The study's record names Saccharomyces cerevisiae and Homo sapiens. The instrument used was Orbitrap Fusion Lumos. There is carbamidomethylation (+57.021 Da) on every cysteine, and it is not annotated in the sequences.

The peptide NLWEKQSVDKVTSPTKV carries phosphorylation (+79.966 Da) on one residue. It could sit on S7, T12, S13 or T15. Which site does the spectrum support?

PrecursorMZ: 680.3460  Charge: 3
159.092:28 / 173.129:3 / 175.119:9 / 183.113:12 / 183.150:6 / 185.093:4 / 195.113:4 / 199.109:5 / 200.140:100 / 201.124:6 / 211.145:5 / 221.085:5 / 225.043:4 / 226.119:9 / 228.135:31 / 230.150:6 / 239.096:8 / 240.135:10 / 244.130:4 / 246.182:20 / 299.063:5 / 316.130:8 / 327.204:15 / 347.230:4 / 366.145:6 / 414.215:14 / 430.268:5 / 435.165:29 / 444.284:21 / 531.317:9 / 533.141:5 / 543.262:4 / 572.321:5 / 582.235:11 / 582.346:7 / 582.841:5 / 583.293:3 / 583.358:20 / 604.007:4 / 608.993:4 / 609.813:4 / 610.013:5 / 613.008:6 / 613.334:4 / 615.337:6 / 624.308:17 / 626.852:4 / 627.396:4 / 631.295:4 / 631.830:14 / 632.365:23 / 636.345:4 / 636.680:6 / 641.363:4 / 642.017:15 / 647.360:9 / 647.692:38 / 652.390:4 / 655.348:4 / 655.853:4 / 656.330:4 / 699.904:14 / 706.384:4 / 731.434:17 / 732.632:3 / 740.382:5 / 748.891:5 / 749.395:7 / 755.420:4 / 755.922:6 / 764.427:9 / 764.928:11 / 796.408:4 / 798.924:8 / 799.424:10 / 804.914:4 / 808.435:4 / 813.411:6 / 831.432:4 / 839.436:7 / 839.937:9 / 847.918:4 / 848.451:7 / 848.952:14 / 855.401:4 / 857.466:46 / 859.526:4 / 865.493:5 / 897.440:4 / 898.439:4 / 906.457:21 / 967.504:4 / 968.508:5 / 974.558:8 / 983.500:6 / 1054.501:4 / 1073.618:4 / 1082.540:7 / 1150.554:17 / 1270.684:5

y6 at 632.365, y7 at 731.434 and y9 at 974.558: consistent with S7, not with T12. There is a fit between y5 at 531.317, y6 at 632.365 and y7 at 731.434 and S7, and none between y5 at 531.317, y6 at 632.365 and y7 at 731.434 and S13. The evidence from y4 at 444.284, y6 at 632.365 and y7 at 731.434 fits S7 and not T15. The modification is on S7: NLWEKQS(ph)VDKVTSPTKV.

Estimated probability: 99%
Ions assigned:
ion	m/z
a2	200.14
y15-H3PO4(2+)	857.47
parent-H3PO4(3+)	647.69
b2	228.14
immonium W	159.09
y6	632.37
y4	444.28
y15(2+)	906.46
y2	246.18
y7	731.43
int(PTK)	327.20
b3	414.22
y13-H3PO4(2+)	699.90
int(VT-H2O)	183.11
y14-H3PO4(2+) 13C	764.93
y5	531.32
y14-H3PO4(2+)	764.43
int(WE)	316.13
y9	974.56
b9-H3PO4	1082.54
b13-H3PO4(2+)	749.40
b15-H3PO4(2+)	848.45
y6-NH3	615.34
int(VT)	201.12
int(TK)	230.15
y14(2+)	813.41
int(PT)	199.11
y13(2+)	748.89
y8(2+)	430.27
y13-NH3(2+)	740.38
b8-H3PO4 13C	968.51
int(DK)	244.13
y8	859.53
b11-H3PO4(2+) 13C	655.85
b8-H3PO4	967.50
int(SP)	185.09
b11-H3PO4(2+)	655.35
y3	347.23
b4	543.26
y10	1073.62
b15(2+)	897.44
int(VT-CO)	173.13